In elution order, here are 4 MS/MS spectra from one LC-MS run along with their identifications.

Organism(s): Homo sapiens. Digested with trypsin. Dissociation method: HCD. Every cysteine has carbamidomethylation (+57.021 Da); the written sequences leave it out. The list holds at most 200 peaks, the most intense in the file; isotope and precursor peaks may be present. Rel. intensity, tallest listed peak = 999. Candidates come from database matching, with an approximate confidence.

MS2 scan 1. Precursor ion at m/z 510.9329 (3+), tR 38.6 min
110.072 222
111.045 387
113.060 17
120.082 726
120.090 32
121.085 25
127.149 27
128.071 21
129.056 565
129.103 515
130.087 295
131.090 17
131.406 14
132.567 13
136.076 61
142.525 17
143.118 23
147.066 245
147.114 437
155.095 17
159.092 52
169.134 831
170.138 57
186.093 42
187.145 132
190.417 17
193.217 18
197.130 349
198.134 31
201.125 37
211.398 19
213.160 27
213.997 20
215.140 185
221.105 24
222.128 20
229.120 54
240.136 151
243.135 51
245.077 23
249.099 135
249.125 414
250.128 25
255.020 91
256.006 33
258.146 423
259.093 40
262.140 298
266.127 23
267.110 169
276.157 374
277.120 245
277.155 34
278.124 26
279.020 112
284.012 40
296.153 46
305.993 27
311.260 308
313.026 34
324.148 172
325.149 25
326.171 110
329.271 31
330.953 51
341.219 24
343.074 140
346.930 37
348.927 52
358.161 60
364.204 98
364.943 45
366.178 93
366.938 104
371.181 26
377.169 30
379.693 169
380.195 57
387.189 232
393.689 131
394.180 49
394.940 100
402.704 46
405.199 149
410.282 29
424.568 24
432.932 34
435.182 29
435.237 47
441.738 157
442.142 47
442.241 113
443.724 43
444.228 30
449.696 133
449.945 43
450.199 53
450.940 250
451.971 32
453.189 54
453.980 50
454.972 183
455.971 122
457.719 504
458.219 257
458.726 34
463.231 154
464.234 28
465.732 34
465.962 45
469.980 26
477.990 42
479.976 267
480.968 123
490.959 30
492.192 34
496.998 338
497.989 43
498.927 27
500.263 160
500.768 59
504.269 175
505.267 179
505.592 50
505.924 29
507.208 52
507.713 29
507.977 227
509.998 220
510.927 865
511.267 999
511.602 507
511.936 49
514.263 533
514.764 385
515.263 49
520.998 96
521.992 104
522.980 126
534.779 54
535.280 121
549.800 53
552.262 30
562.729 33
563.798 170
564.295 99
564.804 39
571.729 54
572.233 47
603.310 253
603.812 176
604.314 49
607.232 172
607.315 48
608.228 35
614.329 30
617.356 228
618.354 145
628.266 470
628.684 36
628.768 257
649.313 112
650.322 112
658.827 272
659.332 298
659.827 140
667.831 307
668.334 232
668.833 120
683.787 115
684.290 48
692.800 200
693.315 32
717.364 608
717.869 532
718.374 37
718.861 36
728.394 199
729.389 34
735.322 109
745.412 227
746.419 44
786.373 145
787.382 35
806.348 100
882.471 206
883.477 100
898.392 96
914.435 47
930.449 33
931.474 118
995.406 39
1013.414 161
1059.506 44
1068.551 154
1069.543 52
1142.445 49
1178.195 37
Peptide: PVEHWHQLVEEK (confidence 99%)
PTMs: none
Source protein: Synaptotagmin-3 (SYT3, Q9BQG1)
Residues whose order the peaks leave open: none
Peak labels: 147.114 = y1+; 276.157 = y2+; 405.199 = y3+; 504.269 = y4+; 617.356 = y5+; 745.412 = y6+; 882.471 = y7+; 441.738 = y7++; 1068.551 = y8+; 534.779 = y8++; 603.310 = y9++; 667.831 = y10++; 717.364 = y11++; 197.130 = b2+; 326.171 = b3+; 463.231 = b4+; 649.313 = b5+; 786.373 = b6+; 393.689 = b6++; 914.435 = b7+; 457.719 = b7++; 514.263 = b8++; 563.798 = b9++; 129.103 = y1-H2O+; 130.087 = y1-NH3+; 258.146 = y2-H2O+; 387.189 = y3-H2O+; 364.204 = y6-H2O++; 658.827 = y10-H2O++; 169.134 = a2+; 435.237 = a4+; 510.927 = prec+++; 201.125 = internal VE-CO; 213.160 = internal LV; 229.120 = internal VE; 249.099 = internal EH-H2O; 259.093 = internal EE; 266.127 = internal HQ; 267.110 = internal EH; 296.153 = internal HW-CO; 324.148 = internal HW; 341.219 = internal QLV; 358.161 = internal VEE; 366.178 = internal VEH; 435.182 = internal EHW-H2O; 453.189 = internal EHW; 552.262 = internal VEHW; 110.072 = imm(H); 159.092 = imm(W); 131.090 = y1-NH3+ isotope; 170.138 = a2+ isotope; 198.134 = b2+ isotope; 325.149 = internal HW isotope; 442.241 = y7++ isotope; 458.219 = b7++ isotope; 464.234 = b4+ isotope; 514.764 = b8++ isotope; 515.263 = b8++ 2nd isotope; 564.295 = b9++ isotope; 603.812 = y9++ isotope; 604.314 = y9++ 2nd isotope; 618.354 = y5+ isotope; 659.332 = y10-H2O++ isotope; 668.334 = y10++ isotope; 668.833 = y10++ 2nd isotope; 717.869 = y11++ isotope; 718.374 = y11++ 2nd isotope; 746.419 = y6+ isotope; 787.382 = b6+ isotope; 883.477 = y7+ isotope

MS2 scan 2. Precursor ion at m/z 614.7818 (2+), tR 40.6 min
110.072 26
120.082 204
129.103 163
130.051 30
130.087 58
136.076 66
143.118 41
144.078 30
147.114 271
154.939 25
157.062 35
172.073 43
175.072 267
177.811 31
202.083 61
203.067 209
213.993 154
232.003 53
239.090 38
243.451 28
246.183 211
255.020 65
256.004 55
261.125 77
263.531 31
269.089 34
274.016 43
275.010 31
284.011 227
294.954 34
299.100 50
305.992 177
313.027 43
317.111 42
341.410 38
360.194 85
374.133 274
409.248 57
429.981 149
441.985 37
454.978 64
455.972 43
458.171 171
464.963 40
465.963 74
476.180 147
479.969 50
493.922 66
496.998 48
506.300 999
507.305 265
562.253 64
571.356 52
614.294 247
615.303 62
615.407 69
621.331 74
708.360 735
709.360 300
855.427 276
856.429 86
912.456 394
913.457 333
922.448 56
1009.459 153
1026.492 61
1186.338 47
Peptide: DSNGFSDPYVK (confidence 99%)
PTMs: none
Source protein: Synaptotagmin-3 (SYT3, Q9BQG1)
Residues whose order the peaks leave open: D1-S2
Peak labels: 147.114 = y1+; 246.183 = y2+; 409.248 = y3+; 506.300 = y4+; 621.331 = y5+; 708.360 = y6+; 855.427 = y7+; 912.456 = y8+; 1026.492 = y9+; 203.067 = b2+; 317.111 = b3+; 374.133 = b4+; 129.103 = y1-H2O+; 130.087 = y1-NH3+; 1009.459 = y9-NH3+; 299.100 = b3-H2O+; 175.072 = a2+; 144.078 = internal NG-CO; 172.073 = internal NG; 202.083 = internal SN; 261.125 = internal PY; 360.194 = internal PYV; 120.082 = imm(F); 136.076 = imm(Y); 507.305 = y4+ isotope; 709.360 = y6+ isotope; 856.429 = y7+ isotope; 913.457 = y8+ isotope

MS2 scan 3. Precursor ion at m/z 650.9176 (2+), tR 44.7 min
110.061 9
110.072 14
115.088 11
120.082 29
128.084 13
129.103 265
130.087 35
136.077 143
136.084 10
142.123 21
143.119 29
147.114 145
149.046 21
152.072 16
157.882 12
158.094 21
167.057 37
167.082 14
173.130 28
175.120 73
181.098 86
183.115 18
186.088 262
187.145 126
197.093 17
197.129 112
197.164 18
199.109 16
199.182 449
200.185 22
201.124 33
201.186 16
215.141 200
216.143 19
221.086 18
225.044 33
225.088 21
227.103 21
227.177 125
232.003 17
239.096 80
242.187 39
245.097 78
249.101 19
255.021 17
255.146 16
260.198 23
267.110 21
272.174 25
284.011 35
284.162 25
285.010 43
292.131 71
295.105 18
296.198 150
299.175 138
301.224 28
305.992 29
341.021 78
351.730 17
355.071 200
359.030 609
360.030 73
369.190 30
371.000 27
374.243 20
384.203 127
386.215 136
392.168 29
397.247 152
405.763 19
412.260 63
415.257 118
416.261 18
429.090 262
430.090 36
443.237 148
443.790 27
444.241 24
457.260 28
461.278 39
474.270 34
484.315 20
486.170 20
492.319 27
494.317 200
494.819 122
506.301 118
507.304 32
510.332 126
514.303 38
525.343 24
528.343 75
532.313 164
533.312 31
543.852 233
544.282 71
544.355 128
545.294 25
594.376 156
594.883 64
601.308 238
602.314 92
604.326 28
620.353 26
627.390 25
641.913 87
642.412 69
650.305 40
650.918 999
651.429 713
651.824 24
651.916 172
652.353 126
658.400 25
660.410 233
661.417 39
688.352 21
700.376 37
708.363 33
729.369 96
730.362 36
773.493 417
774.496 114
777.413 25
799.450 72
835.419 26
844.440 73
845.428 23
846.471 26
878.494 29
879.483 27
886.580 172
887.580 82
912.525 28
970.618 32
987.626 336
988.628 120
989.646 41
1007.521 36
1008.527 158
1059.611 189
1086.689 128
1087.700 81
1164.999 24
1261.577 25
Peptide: LTVTIIKASNLK (confidence 99%)
PTMs: none
Source protein: Synaptotagmin-3 (SYT3, Q9BQG1)
Residues whose order the peaks leave open: none
Peak labels: 147.114 = y1+; 260.198 = y2+; 374.243 = y3+; 461.278 = y4+; 532.313 = y5+; 660.410 = y6+; 773.493 = y7+; 886.580 = y8+; 443.790 = y8++; 987.626 = y9+; 494.317 = y9++; 1086.689 = y10+; 543.852 = y10++; 594.376 = y11++; 215.141 = b2+; 415.257 = b4+; 528.343 = b5+; 129.103 = y1-H2O+; 130.087 = y1-NH3+; 242.187 = y2-H2O+; 514.303 = y5-H2O+; 197.129 = b2-H2O+; 296.198 = b3-H2O+; 397.247 = b4-H2O+; 510.332 = b5-H2O+; 187.145 = a2+; 641.913 = prec-H2O++; 650.918 = prec++; 216.143 = b2+ isotope; 416.261 = b4+ isotope; 494.819 = y9++ isotope; 533.312 = y5+ isotope; 544.355 = y10++ isotope; 594.883 = y11++ isotope; 642.412 = prec-H2O++ isotope; 661.417 = y6+ isotope; 774.496 = y7+ isotope; 887.580 = y8+ isotope; 988.628 = y9+ isotope; 1087.700 = y10+ isotope

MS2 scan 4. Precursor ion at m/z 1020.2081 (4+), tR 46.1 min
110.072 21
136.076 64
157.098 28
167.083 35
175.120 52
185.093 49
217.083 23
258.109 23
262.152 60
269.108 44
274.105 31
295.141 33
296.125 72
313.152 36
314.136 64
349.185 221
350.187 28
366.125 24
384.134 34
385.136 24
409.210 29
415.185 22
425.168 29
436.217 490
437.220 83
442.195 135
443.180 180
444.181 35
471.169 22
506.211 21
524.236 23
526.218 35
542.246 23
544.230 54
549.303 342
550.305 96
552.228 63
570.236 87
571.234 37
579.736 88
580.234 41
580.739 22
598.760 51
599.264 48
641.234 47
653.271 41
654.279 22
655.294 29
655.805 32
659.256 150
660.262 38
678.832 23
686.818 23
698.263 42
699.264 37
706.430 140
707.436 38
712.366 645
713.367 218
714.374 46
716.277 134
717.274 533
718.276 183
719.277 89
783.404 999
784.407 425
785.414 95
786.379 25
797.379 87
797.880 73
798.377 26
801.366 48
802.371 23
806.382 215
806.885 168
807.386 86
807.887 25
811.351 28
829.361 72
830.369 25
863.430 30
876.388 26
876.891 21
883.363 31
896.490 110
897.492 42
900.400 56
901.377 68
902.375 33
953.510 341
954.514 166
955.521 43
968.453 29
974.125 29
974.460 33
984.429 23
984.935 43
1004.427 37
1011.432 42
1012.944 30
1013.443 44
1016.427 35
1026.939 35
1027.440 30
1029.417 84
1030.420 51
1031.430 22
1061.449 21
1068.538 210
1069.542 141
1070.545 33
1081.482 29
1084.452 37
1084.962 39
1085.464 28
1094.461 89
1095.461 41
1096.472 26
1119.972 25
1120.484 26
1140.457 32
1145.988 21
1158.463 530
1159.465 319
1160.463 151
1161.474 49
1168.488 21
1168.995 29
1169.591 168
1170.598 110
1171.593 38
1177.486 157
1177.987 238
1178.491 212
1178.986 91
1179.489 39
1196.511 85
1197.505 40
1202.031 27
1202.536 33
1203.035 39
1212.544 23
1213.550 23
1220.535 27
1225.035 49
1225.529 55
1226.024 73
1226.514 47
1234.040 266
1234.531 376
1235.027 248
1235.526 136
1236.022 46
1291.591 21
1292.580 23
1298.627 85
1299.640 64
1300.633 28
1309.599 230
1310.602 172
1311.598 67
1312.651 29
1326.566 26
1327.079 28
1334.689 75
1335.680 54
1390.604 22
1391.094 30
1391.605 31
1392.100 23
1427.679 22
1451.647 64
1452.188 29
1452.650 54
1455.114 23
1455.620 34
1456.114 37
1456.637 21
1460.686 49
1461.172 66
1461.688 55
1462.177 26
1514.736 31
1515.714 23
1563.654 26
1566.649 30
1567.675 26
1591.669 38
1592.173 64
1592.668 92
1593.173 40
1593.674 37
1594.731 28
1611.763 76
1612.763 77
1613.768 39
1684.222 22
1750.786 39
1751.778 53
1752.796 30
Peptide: HMDSVM(ox)PSQEPPVDDKNEDADLPSEETDGIAYISSSR (confidence 99%)
PTMs: oxidation on M6
Source protein: Protein kinase C zeta type (PRKCZ, Q05513)
Residues whose order the peaks leave open: H1-M2, P7-Q9, P11-V13, D14-E18, P23-S24
Peak labels: 175.120 = y1+; 262.152 = y2+; 349.185 = y3+; 436.217 = y4+; 549.303 = y5+; 712.366 = y6+; 783.404 = y7+; 896.490 = y8+; 953.510 = y9+; 1068.538 = y10+; 1169.591 = y11+; 1298.627 = y12+; 1427.679 = y13+; 1611.763 = y15+; 806.382 = y15++; 876.388 = y24+++; 1460.686 = y27++; 974.125 = y27+++; 269.108 = b2+; 384.134 = b3+; 471.169 = b4+; 570.236 = b5+; 717.274 = b6+; 1029.417 = b9+; 1158.463 = b10+; 579.736 = b10++; 1451.647 = b13+; 1026.939 = b18++; 1084.452 = b19++; 1119.972 = b20++; 1177.486 = b21++; 1234.040 = b22++; 1390.604 = b25++; 1455.114 = b26++; 1591.669 = b29++; 1061.449 = b29+++; 1594.731 = y15-NH3+; 797.379 = y15-H2O++; 366.125 = b3-H2O+; 552.228 = b5-H2O+; 653.271 = b6-CH4SO+; 506.211 = b9-H2O++; 1094.461 = b10-CH4SO+; 1140.457 = b10-H2O+; 1168.488 = b21-H2O++; 1225.035 = b22-H2O++; 542.246 = a5+; 157.098 = internal PS-CO; 167.083 = internal PS-H2O; 185.093 = internal PS; 217.083 = internal SE; 258.109 = internal QE; 274.105 = internal TDG; 295.141 = internal PSQ-H2O; 296.125 = internal PSE-H2O; 313.152 = internal PSQ; 314.136 = internal PSE; 409.210 = internal PPVD; 415.185 = internal DADL; 442.195 = internal PSQE; 443.180 = internal PSEE; 524.236 = internal PPVDD; 544.230 = internal PSEET; 659.256 = internal PSEETD; 110.072 = imm(H); 136.076 = imm(Y); 350.187 = y3+ isotope; 437.220 = y4+ isotope; 444.181 = internal PSEE isotope; 550.305 = y5+ isotope; 571.234 = b5+ isotope; 580.234 = b10++ isotope; 580.739 = b10++ 2nd isotope; 654.279 = b6-CH4SO+ isotope; 660.262 = internal PSEETD isotope; 713.367 = y6+ isotope; 714.374 = y6+ 2nd isotope; 718.276 = b6+ isotope; 719.277 = b6+ 2nd isotope; 784.407 = y7+ isotope; 785.414 = y7+ 2nd isotope; 797.880 = y15-H2O++ isotope; 798.377 = y15-H2O++ 2nd isotope; 806.885 = y15++ isotope; 807.386 = y15++ 2nd isotope; 807.887 = y15++ 3rd isotope; 897.492 = y8+ isotope; 954.514 = y9+ isotope; 955.521 = y9+ 2nd isotope; 974.460 = y27+++ isotope; 1027.440 = b18++ isotope; 1030.420 = b9+ isotope; 1031.430 = b9+ 2nd isotope; 1069.542 = y10+ isotope; 1070.545 = y10+ 2nd isotope; 1084.962 = b19++ isotope; 1085.464 = b19++ 2nd isotope; 1095.461 = b10-CH4SO+ isotope; 1096.472 = b10-CH4SO+ 2nd isotope; 1120.484 = b20++ isotope; 1159.465 = b10+ isotope; 1160.463 = b10+ 2nd isotope; 1161.474 = b10+ 3rd isotope; 1168.995 = b21-H2O++ isotope; 1170.598 = y11+ isotope; 1171.593 = y11+ 2nd isotope; 1177.987 = b21++ isotope; 1178.491 = b21++ 2nd isotope; 1178.986 = b21++ 3rd isotope; 1225.529 = b22-H2O++ isotope; 1226.024 = b22-H2O++ 2nd isotope; 1234.531 = b22++ isotope; 1235.027 = b22++ 2nd isotope; 1235.526 = b22++ 3rd isotope; 1299.640 = y12+ isotope; 1300.633 = y12+ 2nd isotope; 1391.094 = b25++ isotope; 1391.605 = b25++ 2nd isotope; 1392.100 = b25++ 3rd isotope; 1452.650 = b13+ isotope; 1455.620 = b26++ isotope; 1456.114 = b26++ 2nd isotope; 1592.173 = b29++ isotope; 1592.668 = b29++ 2nd isotope; 1593.173 = b29++ 3rd isotope; 1612.763 = y15+ isotope; 1613.768 = y15+ 2nd isotope